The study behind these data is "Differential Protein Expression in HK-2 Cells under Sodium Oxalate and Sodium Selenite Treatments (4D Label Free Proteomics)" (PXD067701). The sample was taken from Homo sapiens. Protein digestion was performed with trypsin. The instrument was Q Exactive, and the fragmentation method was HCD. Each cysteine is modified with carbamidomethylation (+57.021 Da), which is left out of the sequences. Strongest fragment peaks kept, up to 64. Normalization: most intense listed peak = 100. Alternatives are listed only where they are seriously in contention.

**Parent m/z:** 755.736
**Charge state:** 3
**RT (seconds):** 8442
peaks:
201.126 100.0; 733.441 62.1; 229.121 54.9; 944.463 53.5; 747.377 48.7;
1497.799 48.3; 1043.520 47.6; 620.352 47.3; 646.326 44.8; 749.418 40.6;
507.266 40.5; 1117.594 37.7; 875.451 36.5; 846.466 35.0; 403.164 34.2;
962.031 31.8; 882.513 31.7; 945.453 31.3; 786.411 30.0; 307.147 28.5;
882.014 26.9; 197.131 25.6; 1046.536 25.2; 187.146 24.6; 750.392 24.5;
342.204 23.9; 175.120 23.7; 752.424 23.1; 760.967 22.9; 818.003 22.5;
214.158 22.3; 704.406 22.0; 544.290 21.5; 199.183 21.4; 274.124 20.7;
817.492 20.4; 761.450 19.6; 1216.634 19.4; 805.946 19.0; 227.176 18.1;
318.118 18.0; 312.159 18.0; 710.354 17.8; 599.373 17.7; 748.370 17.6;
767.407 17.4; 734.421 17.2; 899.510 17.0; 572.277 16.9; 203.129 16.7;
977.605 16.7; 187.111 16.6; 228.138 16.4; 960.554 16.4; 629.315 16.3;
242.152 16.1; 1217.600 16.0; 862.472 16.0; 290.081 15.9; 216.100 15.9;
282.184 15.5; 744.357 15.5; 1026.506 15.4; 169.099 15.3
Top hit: ISAHYGLSDVFDNLIISLCK - 99%
Elemental formula: C102H161N25O31S | Matched intensity: 27% | Taxon: Homo sapiens | Neutral mass: 2264.186 Da
Assignments: b2 201.126, y2 307.147, y4 507.266, a5 544.290, b5 572.277, y5 620.352, b6 629.315, y12-17^2 710.354, y6 733.441, b9 944.463, y8 960.554, b10 1043.520